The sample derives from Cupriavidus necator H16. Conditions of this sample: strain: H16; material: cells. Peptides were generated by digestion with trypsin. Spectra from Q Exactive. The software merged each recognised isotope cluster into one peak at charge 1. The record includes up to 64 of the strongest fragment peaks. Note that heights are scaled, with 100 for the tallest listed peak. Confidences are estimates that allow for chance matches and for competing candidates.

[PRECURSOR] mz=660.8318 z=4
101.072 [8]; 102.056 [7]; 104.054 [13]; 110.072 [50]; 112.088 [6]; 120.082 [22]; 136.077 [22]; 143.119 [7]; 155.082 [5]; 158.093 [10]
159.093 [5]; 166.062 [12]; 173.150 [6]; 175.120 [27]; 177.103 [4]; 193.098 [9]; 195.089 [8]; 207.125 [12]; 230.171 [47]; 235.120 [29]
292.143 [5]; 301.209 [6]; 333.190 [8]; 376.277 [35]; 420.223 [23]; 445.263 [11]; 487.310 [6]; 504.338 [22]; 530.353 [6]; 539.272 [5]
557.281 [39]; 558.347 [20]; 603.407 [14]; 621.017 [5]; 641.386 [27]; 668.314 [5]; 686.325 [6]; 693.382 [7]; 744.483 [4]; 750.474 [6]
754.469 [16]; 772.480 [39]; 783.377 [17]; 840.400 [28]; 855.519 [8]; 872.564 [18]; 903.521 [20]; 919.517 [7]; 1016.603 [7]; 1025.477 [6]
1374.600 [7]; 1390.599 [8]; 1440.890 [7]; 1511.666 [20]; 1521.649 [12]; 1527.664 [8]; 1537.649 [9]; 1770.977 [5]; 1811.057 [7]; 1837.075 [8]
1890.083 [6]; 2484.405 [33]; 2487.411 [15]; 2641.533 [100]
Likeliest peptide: [+229.1629]-ASGLTLM[+15.9949]LPHGYEGQGPEHSSAR
Probability: 0.80
Close rivals: [+229.1629]-ASGLTLMLPH[+15.9949]GYEGQGPEHSSAR 0.15; [+229.1629]-ASGLTLMLP[+15.9949]HGYEGQGPEHSSAR 0.05
Same sequence; the site is what is uncertain.
Source protein: 2-oxoglutarate dehydrogenase E1 component (odhA, Q59106) | Position in protein: 721-743 | Protein's organism: Cupriavidus necator | Measured neutral mass: 2639.298 Da
Peak labels for the leading candidate:
* 101.072 = Imm-Q
* 102.056 = Imm-E
* 104.054 = Imm-M
* 110.072 = Imm-H
* 112.088 = Imm-R-17
* 136.077 = Imm-Y
* 155.082 = int GP
* 158.093 = y1-17
* 175.120 = y1
* 195.089 = int HG
* 207.125 = int PH-28
* 230.171 = tag ion
* 235.120 = int PH
* 292.143 = int PHG
* 301.209 = b1
* 333.190 = y3
* 420.223 = y4
* 445.263 = b3
* 530.353 = a4
* 539.272 = y5-18
* 557.281 = y5
* 558.347 = b4
* 641.386 = b5-18
* 668.314 = y6-18
* 686.325 = y6
* 744.483 = a6
* 754.469 = b6-18
* 772.480 = b6
* 783.377 = y7
* 840.400 = y8
* 855.519 = b7-64
* 919.517 = b7
* 1025.477 = y10
* 1374.600 = y13
* 1511.666 = y14